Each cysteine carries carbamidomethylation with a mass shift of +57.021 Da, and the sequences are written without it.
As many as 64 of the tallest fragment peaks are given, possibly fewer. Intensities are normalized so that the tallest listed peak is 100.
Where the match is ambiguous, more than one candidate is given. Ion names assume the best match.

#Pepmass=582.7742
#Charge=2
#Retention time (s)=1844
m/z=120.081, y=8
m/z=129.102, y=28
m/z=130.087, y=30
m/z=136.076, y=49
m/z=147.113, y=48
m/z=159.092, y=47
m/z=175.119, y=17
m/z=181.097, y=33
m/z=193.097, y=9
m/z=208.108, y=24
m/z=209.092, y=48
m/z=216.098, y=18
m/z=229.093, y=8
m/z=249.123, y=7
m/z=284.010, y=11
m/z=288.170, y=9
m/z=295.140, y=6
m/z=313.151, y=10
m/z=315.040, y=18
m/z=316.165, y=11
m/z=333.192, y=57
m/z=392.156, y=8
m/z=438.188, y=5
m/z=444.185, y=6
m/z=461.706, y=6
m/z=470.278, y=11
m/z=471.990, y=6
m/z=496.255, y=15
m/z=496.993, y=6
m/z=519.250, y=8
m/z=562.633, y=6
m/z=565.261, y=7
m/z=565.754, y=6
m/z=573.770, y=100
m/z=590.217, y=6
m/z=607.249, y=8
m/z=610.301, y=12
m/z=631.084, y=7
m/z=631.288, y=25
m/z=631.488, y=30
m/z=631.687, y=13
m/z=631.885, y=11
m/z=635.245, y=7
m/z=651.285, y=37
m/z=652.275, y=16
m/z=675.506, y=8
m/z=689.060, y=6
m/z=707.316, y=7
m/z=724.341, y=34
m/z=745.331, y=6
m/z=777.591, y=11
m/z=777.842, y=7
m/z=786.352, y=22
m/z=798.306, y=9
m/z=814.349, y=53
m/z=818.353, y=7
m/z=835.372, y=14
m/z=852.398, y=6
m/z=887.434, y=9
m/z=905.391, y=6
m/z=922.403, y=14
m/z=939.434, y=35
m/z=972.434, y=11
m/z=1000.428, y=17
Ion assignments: y1 147.113, y2 333.192, y3 496.255, y4 610.301, y5 724.341, y6 852.398, y7 939.434, b3 313.151, y1-H2O 129.102, y1-NH3 130.087, y2-NH3 316.165, y5-NH3 707.316, y6-NH3 835.372, y7-NH3 922.403, y7-NH3²⁺ 461.706, b2-H2O 208.108, b2-NH3 209.092, b3-H2O 295.140, b6-H2O 651.285, b6-NH3 652.275, b7-H2O 814.349, b8-H2O 1000.428, parent-H2O²⁺ 573.770, internal SQ 216.098, internal NN 229.093, internal NNY 392.156, internal SQNN 444.185, immonium Y 136.076, immonium W 159.092
Best candidate: QPSQNNYWK - 0.99
PTMs: none; Monoisotopic mass: 1163.5360 Da; Precursor mass error: -1.8 ppm; Intensity explained: 67%; Backbone bonds with an ion: 7 of 8; Protein's organism: Homo sapiens; Neutral mass: 1163.534 Da

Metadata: Sample origin: Homo sapiens. MS/MS fragmentation: HCD.